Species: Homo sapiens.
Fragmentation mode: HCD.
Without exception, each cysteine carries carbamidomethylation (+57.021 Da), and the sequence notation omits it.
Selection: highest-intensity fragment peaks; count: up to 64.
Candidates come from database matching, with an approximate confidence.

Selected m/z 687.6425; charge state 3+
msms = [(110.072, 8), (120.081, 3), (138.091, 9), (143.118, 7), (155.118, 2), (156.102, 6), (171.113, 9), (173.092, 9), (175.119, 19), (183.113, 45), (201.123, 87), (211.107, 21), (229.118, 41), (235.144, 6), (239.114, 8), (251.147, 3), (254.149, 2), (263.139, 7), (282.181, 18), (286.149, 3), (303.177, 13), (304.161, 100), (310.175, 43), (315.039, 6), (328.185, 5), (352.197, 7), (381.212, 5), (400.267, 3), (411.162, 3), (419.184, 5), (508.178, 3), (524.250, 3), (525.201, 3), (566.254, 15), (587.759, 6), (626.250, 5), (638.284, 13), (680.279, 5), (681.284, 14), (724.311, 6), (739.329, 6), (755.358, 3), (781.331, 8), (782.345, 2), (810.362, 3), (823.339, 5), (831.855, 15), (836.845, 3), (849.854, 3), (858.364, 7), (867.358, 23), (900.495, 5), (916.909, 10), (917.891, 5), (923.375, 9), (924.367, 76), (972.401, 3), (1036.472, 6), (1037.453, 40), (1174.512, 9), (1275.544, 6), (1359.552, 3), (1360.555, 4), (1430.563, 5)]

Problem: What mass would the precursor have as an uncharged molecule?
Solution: It is 2059.906 Da, since (m/z − 1.00728) × 3 gives that value.

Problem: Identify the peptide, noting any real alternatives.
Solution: EVVATNGDTHLGGEDFDQ[Deamidated]R
Reliability: 99%

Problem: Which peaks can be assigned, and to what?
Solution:
ion	m/z
immonium H	110.07
immonium F	120.08
internal VA-CO	143.12
internal VA	171.11
internal AT	173.09
y1	175.12
a2	201.12
b2-H2O	211.11
b2	229.12
internal TH	239.11
y2-H2O	286.15
y2	304.16
b3-H2O	310.18
b3	328.19
internal THL	352.20
b4-H2O	381.21
internal GDTH	411.16
y3	419.18
y4	566.25
y10²⁺	587.76
y11²⁺	638.28
y5	681.28
y13²⁺	724.31
b15-H2O²⁺	739.33
y14²⁺	781.33
y15-NH3²⁺	823.34
y15²⁺	831.86
y16-H2O²⁺	858.36
y7	867.36
y17²⁺	916.91
y8	924.37
y9	1037.45
y10	1174.51
y11	1275.54
y13-NH3	1430.56